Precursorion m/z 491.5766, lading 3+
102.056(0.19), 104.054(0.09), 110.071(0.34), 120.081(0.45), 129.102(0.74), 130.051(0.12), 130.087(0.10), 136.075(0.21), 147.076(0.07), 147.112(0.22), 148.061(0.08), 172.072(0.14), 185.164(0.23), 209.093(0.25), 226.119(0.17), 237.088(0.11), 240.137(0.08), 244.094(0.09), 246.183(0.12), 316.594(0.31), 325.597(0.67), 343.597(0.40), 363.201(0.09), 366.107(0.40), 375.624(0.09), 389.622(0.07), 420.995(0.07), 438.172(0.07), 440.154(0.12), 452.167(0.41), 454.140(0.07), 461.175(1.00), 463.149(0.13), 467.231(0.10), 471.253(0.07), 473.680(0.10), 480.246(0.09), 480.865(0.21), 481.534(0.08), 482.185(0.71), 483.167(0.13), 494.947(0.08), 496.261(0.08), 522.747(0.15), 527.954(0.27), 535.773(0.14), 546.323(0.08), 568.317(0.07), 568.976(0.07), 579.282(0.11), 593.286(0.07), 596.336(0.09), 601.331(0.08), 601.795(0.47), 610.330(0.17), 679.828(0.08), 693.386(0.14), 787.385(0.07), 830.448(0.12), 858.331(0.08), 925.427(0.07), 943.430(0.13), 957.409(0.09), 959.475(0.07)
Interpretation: NGVDQEHFSNVVK (firm, 99%)
Modified residues: none | Molecular formula: C63H97N19O22 | Mass error: +1.6 ppm | Matched intensity: 30% | Cleavages seen: 9 of 12 | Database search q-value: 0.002 | Taxon: Homo sapiens
Peaks accounted for:
- imm E, 102.056
- imm H, 110.071
- imm F, 120.081
- y1-H2O, 129.102
- y1-NH3, 130.087
- y1, 147.112
- b2, 172.072
- y2, 246.183
- y8-H2O^2+, 471.253
- y8^2+, 480.246
- y9-NH3^2+, 535.773
- y5, 546.323
- y10-NH3^2+, 593.286
- y10^2+, 601.795
- y12^2+, 679.828
- y6, 693.386
- y7, 830.448
- y8, 959.475

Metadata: The biological material was derived from Homo sapiens. Keep in mind that nobody digested this sample with a protease before measuring it. Source instrument: Q Exactive HF.